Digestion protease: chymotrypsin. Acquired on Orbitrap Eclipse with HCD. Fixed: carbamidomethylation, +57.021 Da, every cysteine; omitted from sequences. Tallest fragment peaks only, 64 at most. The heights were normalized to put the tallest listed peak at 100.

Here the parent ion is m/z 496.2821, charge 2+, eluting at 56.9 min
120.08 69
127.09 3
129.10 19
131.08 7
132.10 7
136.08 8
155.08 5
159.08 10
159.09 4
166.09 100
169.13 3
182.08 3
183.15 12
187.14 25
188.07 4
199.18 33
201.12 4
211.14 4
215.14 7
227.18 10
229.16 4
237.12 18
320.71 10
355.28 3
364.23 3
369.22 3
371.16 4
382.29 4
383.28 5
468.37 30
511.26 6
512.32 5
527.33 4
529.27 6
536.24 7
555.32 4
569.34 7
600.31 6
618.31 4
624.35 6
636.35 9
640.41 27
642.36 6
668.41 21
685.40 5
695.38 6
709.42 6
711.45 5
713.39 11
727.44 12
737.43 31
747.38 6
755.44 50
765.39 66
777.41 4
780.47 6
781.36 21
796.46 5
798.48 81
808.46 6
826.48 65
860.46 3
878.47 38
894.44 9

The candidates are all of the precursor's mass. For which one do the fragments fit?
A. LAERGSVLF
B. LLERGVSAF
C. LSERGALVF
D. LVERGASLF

B

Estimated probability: 98%
Fragment matches: F immonium 120.08; int SA-CO 131.08; int SA 159.08; y1 166.09; a2 199.18; b2 227.18; y2 237.12; b7-H2O^2 369.22; b4 512.32; b5 569.34; y6 636.35; a6 640.41; b6 668.41; a7 727.44; b7-H2O 737.43; y7-H2O 747.38; b7 755.44; y7 765.39; a8 798.48; b8-H2O 808.46; b8 826.48; y8-H2O 860.46; y8 878.47